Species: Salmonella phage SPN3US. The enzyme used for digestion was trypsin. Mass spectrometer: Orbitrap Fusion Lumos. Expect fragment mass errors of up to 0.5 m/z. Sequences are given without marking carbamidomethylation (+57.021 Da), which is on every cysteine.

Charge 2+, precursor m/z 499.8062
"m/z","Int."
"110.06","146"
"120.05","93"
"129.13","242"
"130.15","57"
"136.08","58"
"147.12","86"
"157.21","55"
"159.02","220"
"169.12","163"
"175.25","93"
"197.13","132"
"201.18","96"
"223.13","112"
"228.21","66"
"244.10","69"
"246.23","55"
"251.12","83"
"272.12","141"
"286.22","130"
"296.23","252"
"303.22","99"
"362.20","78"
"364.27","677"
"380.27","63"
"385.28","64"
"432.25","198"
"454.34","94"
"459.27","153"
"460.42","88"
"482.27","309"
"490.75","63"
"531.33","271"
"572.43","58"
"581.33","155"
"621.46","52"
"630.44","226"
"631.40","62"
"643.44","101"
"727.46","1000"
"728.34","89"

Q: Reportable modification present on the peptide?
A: Negative.

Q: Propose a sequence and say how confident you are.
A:
1. TGIPVVWVK (confidence 99%)

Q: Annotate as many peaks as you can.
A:
  147.12 y1
  246.23 y2
  432.25 y3
  531.33 y4
  630.44 y5
  727.46 y6
  364.27 y6++
  272.12 b3
  129.13 y1-H2O
  228.21 y2-H2O
  244.10 a3
  490.75 precursor-H2O++
  631.40 y5 iso1
  728.34 y6 iso1

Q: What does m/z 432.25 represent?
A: At m/z 432.25 the ion is y3, which denotes the last 3 residues (WVK), charge 1+.

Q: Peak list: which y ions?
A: y1, y2, y3, y4, y5 and y6.